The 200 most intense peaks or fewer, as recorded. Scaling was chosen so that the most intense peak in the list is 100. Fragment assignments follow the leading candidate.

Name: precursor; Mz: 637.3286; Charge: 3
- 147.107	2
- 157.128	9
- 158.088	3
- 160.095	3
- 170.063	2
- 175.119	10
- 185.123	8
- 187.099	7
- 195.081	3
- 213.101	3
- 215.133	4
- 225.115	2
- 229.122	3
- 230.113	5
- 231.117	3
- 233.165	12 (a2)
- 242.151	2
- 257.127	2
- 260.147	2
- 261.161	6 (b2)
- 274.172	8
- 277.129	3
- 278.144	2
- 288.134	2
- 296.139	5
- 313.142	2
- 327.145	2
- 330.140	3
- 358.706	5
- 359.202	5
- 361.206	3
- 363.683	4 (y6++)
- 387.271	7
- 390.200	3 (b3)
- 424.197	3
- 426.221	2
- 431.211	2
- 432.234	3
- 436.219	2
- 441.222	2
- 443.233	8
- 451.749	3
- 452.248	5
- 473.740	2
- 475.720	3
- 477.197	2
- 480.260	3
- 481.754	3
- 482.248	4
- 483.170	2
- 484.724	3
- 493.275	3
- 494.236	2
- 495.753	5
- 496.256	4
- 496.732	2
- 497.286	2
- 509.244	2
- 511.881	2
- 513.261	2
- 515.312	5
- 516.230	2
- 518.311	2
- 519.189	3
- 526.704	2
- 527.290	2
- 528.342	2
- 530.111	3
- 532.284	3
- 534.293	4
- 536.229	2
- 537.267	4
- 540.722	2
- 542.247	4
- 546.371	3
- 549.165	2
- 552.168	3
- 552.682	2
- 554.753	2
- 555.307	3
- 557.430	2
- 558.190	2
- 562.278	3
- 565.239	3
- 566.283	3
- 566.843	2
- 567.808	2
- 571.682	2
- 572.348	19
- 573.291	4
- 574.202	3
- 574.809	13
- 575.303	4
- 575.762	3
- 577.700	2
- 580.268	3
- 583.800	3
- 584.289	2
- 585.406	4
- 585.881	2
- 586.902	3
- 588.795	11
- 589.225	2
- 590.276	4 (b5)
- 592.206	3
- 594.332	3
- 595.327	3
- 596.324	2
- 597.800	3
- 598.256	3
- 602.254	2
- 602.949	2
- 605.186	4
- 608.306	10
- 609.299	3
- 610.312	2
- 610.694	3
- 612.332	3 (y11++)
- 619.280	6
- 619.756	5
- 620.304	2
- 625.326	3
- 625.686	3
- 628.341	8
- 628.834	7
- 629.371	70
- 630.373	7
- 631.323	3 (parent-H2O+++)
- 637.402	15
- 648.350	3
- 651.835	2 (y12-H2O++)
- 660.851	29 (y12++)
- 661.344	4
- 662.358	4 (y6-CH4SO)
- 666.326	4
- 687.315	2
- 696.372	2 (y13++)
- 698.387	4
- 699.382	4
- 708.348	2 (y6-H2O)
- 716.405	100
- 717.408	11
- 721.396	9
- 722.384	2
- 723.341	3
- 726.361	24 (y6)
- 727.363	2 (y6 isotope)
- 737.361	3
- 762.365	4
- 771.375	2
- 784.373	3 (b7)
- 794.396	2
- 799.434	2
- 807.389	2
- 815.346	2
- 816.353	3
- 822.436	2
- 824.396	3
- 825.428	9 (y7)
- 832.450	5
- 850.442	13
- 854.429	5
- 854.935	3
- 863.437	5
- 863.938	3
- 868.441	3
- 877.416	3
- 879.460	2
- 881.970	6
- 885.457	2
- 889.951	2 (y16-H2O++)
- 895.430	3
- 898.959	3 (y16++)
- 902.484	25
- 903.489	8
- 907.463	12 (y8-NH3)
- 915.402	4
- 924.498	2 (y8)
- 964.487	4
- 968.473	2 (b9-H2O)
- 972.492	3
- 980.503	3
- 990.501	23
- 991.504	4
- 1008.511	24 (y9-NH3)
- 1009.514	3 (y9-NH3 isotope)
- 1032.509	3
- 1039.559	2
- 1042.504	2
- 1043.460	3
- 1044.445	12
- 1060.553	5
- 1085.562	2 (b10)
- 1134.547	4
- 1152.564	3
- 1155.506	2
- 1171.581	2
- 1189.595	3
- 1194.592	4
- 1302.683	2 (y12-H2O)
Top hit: IFEEAPPTTVVPPHTM(+15.99)K (secure)
Theoretical neutral mass: 1908.9655 Da
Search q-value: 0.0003
From protein: Acetyl-CoA carboxylase ACC1 (ACC1, S8FE00)
Residues: 603-619
Order not fixed by the main ion series: P12-K17
Probably co-isolated: LATGHQLEGTWSGGQLVR/3 at m/z 637.34, with y1 at 175.119, y3 at 387.271, y5 at 572.348, y6 at 629.371, y7 at 716.405, b7 at 721.396, b8 at 850.442, y8 at 902.484, y10 at 1060.553, y11 at 1189.595, b11 at 1194.592

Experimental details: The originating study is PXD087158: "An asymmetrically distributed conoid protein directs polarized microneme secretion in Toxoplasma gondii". The sample is from Toxoplasma gondii ME49. The sample: extract: streptavidin enrichment of biotinylated proteins, in-gel tryptic digest. Proteolysis: trypsin.